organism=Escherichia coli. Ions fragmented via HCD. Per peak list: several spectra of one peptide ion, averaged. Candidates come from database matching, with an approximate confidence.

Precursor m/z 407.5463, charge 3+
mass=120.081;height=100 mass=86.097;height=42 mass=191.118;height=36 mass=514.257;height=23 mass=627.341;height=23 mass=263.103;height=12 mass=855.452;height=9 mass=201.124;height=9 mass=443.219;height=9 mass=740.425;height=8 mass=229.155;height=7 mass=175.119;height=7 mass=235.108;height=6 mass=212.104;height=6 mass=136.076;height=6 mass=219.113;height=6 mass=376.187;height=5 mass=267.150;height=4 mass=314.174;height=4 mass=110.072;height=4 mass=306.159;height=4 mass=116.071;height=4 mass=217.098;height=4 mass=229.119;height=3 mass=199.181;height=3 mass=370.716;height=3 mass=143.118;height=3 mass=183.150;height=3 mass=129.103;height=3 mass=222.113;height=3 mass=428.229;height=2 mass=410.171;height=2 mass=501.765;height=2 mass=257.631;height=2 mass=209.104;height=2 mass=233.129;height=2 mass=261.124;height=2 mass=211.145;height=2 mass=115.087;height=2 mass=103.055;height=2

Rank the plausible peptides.
AFFDILAHMR
Confidence: near certain, 99%
Other possibilities: n/a

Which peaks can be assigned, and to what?
86.10	imm L/I
110.07	imm H
120.08	imm F
175.12	y1
191.12	a2
201.12	internal DI-CO
209.10	internal AH
219.11	b2
222.11	y3(2+)
229.12	internal DI
235.11	internal FD-CO
257.63	y4(2+)
263.10	internal FD
306.16	y2
314.17	y5(2+)
370.72	y6(2+)
376.19	internal FDI
410.17	internal FFD
428.23	y7(2+)
443.22	y3
501.77	y8(2+)
514.26	y4
627.34	y5
740.43	y6
855.45	y7